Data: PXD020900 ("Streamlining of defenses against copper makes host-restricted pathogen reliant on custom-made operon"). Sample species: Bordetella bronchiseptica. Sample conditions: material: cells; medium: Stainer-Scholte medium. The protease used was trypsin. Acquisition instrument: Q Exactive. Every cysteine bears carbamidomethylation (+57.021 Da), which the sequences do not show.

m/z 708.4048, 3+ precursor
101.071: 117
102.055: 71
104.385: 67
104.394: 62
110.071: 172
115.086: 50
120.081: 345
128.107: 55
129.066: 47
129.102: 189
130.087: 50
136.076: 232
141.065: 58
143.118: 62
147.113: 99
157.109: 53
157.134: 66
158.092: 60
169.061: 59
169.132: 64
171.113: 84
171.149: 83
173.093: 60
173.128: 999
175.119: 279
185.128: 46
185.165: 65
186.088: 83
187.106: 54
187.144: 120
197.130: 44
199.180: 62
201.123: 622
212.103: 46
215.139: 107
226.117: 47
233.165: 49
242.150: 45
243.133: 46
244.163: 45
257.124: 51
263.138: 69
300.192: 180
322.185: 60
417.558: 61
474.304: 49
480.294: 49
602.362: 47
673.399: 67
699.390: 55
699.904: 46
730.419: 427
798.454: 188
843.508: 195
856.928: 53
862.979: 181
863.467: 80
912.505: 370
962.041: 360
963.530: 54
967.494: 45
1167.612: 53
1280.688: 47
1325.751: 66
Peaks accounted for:
- 173.128: a2
- 201.123: b2
- 730.419: y7
- 912.505: y18++
- 962.041: y19++
- 175.119: y1
- 843.508: y8
- 798.454: b7
- 862.979: y17++
- 300.192: b3
- 187.144: int. TI-CO
- 101.071: Q immonium
- 215.139: int. TI
- 171.113: int. IG
- 102.055: E immonium
- 673.399: y6
- 1325.751: y14
- 143.118: int. IG-CO
- 158.092: y1-NH3
- 187.106: int. VS
- 1167.612: b12
- 157.109: y1-H2O
- 257.124: int. GAQ
- 474.304: y4
- 602.362: y5
- 129.066: int. GA
- 1280.688: b13
- 212.103: int. PGG
- 242.150: int. QL
- 197.130: int. TI-H2O
Candidate: SIVVENRPGGGTIIGAQLVSR (99%)
Error: +3.2 ppm; Intensity explained: 65%; Bonds covered: 11 of 20; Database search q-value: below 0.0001; Species: Bordetella bronchiseptica; Observed mass: 2122.193 Da; Order taken from the database: S1-I2, E5-R7, P8-T12, L18-S20